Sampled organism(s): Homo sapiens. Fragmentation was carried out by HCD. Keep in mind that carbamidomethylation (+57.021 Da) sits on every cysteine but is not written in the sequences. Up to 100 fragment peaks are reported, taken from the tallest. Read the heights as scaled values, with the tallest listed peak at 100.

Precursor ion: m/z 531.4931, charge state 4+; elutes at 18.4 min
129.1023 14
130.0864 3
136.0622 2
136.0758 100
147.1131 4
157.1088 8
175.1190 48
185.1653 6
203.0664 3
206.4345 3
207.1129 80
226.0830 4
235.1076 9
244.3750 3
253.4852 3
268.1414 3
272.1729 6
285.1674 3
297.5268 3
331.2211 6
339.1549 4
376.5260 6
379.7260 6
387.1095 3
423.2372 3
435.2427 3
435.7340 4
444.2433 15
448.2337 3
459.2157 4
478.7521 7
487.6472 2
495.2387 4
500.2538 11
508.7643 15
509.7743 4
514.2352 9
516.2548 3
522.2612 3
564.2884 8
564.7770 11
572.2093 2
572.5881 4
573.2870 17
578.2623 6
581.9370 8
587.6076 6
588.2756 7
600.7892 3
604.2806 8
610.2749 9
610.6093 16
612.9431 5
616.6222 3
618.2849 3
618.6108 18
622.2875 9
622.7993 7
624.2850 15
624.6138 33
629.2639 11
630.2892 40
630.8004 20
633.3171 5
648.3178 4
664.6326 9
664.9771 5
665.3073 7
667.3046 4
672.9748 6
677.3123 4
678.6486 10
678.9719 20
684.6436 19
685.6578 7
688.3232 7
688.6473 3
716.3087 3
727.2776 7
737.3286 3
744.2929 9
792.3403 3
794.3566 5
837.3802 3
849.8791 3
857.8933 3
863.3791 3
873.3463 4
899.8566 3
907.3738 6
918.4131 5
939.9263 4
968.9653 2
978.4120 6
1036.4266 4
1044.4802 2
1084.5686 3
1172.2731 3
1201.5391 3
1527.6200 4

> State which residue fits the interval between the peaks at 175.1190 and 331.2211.
The difference is 156.1021, which corresponds to arginine (R), residue mass 156.1011.

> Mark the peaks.
175.1190 y1 | 331.2211 y2 | 379.7260 y6++ | 253.4852 y6+++ | 444.2433 y7++ | 508.7643 y8++ | 573.2870 y9++ | 630.8004 y10++ | 688.3232 y11++ | 459.2157 y11+++ | 587.6076 y14+++ | 630.2892 y15+++ | 684.6436 y16+++ | 235.1076 b2 | 633.3171 b5 | 863.3791 b7 | 157.1088 y1-H2O | 435.2427 y7-H2O++ | 435.7340 y7-NH3++ | 500.2538 y8-NH3++ | 564.2884 y9-H2O++ | 564.7770 y9-NH3++ | 622.2875 y10-NH3++ | 207.1129 a2 | 285.1674 internal QR | 448.2337 internal YQR | 514.2352 internal QRND | 136.0758 imm(Y)

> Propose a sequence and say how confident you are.
AYQRNDDDEEEAARERR
Confidence in the match: very high, 99%

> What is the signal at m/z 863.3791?
m/z 863.3791 is labelled b7, which refers to the first 7 residues (AYQRNDD), charge 1+.

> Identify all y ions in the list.
y1, y2, y6, y7, y8, y9, y10, y11, y14, y15 and y16.

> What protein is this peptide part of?
Caldesmon (CALD1, Q05682), residues 26 to 42.